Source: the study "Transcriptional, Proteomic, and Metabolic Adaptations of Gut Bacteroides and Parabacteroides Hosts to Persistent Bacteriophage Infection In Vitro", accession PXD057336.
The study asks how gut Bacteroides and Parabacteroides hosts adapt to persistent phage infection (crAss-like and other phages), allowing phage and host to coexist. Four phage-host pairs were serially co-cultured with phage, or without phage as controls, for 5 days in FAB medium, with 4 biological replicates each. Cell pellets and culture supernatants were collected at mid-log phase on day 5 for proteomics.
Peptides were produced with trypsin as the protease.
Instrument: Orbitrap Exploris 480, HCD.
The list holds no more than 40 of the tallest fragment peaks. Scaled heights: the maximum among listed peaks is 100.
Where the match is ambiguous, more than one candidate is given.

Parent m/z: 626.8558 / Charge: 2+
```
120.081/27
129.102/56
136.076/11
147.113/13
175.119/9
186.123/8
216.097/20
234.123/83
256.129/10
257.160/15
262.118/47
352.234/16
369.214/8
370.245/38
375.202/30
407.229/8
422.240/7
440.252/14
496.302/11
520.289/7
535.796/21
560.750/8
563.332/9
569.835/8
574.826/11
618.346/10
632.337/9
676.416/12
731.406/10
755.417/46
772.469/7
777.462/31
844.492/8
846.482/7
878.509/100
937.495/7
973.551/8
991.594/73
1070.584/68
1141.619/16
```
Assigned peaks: 147.113 is y(1)+, 407.229 is y(3)+, 563.332 is y(4)+, 676.416 is y(5)+, 777.462 is y(6)+, 878.509 is y(7)+, 991.594 is y(8)+, 496.302 is y(8)++, 569.835 is y(9)++, 262.118 is b(2)+, 375.202 is b(3)+, 846.482 is b(7)+, 129.102 is y(1)-H2O+, 234.123 is a(2)+, 618.346 is prec-NH3++, 120.081 is Imm-F, 136.076 is Imm-Y
Candidate peptides:
#1 NFLTTIRPYK [secure]
Mods: none
Molecular formula: C59H93N15O15
Monoisotopic mass: 1251.6976 Da
Mass error: -0.4 ppm
Precursor neutral mass: 1251.697 Da
Order not fixed by the main ion series: P8-Y9